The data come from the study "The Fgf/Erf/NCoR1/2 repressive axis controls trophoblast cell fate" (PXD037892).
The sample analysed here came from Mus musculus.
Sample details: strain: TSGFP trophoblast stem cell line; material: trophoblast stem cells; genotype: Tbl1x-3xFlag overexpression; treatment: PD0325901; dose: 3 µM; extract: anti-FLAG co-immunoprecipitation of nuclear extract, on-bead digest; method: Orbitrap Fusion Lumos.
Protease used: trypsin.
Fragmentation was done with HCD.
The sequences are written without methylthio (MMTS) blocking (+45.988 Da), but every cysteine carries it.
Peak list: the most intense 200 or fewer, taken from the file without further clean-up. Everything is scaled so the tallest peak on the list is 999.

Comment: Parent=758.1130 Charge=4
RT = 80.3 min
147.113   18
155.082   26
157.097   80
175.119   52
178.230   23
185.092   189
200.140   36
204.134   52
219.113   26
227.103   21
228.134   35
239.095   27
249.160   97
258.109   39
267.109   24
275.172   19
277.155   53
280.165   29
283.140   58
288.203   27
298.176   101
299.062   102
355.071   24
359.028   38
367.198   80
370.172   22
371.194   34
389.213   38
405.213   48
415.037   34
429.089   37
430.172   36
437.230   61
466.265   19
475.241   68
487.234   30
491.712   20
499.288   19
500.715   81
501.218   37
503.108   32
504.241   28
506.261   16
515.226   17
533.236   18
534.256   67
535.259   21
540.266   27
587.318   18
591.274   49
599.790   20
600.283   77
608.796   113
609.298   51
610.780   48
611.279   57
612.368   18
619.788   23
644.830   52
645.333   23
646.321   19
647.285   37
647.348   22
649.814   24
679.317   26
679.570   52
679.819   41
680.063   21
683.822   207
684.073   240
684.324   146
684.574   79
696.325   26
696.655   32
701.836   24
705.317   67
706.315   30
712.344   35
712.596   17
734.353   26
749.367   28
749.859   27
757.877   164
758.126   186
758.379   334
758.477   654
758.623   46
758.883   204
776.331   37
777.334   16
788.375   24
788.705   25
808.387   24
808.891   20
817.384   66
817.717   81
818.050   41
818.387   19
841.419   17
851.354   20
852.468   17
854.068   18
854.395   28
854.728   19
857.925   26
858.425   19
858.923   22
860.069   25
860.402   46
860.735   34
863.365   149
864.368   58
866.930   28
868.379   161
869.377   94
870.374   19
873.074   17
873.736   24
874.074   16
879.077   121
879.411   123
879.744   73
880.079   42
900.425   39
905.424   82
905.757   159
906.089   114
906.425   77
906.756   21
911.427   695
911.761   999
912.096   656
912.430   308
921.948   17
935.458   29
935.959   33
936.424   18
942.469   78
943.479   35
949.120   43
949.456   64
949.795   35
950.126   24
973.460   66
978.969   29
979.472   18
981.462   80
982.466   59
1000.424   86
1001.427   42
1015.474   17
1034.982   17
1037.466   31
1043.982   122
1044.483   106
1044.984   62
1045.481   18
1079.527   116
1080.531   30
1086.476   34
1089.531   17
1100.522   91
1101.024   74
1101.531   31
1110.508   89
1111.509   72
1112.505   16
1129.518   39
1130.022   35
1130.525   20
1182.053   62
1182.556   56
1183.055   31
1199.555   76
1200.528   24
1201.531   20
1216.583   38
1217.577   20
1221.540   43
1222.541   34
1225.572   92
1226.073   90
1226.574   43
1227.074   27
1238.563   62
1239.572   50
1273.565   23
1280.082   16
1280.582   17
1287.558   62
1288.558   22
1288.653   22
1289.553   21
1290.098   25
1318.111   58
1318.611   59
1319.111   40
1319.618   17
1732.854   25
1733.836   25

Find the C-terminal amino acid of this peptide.
Arginine, written R.

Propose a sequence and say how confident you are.
1) SPIPGQSYLGTERPSSVSSVHSEGDYHR | confident

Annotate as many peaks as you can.
175.119: y1, 475.241: y3, 647.285: y5, 776.331: y6, 863.365: y7, 1000.424: y8, 500.715: y8(2+), 1273.565: y11, 900.425: y16(2+), 1015.474: y18(2+), 1043.982: y19(2+), 696.325: y19(3+), 1100.522: y20(2+), 1182.053: y21(2+), 788.375: y21(3+), 1225.572: y22(2+), 817.384: y22(3+), 860.069: y23(3+), 1318.111: y24(2+), 879.077: y24(3+), 911.427: y25(3+), 683.822: y25(4+), 949.120: y26(3+), 185.092: b2, 298.176: b3, 491.712: y8-H2O(2+), 1034.982: y19-H2O(2+), 280.165: b3-H2O, 157.097: a2, 283.140: internal PGQ, 370.172: internal PGQS, 371.194: internal PSSV, 533.236: internal PGQSY, 646.321: internal PGQSYL, 501.218: y8(2+) iso1, 684.073: y25(4+) iso1, 684.324: y25(4+) iso2, 684.574: y25(4+) iso3, 696.655: y19(3+) iso1, 777.334: y6 iso1, 788.705: y21(3+) iso1, 817.717: y22(3+) iso1, 818.050: y22(3+) iso2, 818.387: y22(3+) iso3, 860.402: y23(3+) iso1, 860.735: y23(3+) iso2, 864.368: y7 iso1, 879.411: y24(3+) iso1, 879.744: y24(3+) iso2, 880.079: y24(3+) iso3, 911.761: y25(3+) iso1, 912.096: y25(3+) iso2, 912.430: y25(3+) iso3, 949.456: y26(3+) iso1, 949.795: y26(3+) iso2, 950.126: y26(3+) iso3, 1001.427: y8 iso1, 1044.483: y19(2+) iso1, 1044.984: y19(2+) iso2, 1045.481: y19(2+) iso3, 1101.024: y20(2+) iso1, 1101.531: y20(2+) iso2, 1182.556: y21(2+) iso1, 1183.055: y21(2+) iso2, 1226.073: y22(2+) iso1, 1226.574: y22(2+) iso2, 1227.074: y22(2+) iso3, 1318.611: y24(2+) iso1, 1319.111: y24(2+) iso2, 1319.618: y24(2+) iso3